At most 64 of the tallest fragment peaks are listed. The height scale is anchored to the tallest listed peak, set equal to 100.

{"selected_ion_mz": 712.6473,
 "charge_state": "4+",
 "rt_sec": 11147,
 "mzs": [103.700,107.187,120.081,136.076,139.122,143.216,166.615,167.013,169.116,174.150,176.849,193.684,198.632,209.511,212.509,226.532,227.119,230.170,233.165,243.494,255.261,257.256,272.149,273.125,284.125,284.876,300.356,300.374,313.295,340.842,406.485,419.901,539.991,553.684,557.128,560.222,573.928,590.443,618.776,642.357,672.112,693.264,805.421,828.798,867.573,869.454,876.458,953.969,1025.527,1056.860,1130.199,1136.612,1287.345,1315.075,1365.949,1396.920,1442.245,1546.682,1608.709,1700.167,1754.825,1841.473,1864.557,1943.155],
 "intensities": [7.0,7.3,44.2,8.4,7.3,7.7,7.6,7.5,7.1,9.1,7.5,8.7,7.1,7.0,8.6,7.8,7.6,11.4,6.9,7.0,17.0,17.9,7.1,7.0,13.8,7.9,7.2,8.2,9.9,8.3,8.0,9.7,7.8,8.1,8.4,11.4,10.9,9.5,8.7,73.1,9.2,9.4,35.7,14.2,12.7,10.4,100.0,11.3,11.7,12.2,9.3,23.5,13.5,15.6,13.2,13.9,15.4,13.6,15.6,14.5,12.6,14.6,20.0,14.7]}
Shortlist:
* (tmt)-DVK(tmt)DVVDSGPGLAFIAYPEGIAR (prob. 60%)
Precursor neutral mass: 2846.560 Da
Matched peaks:
120.08 → Imm-F
136.08 → Imm-Y
230.17 → tag ion
284.13 → internal-PEG
642.36 → y6
805.42 → y7
876.46 → y8
1136.61 → y10

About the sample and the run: The sample was sourced from Mytilus galloprovincialis. Experimental condition: run type: fraction series; material: gills; mixed conditions: control, solvent control (acetone) and TDCPP 10 µg/L at 7 and 28 days; extract: high pH reversed-phase peptide fraction; fraction: fraction 5. Protease used: trypsin. The instrument used was LTQ Orbitrap Elite.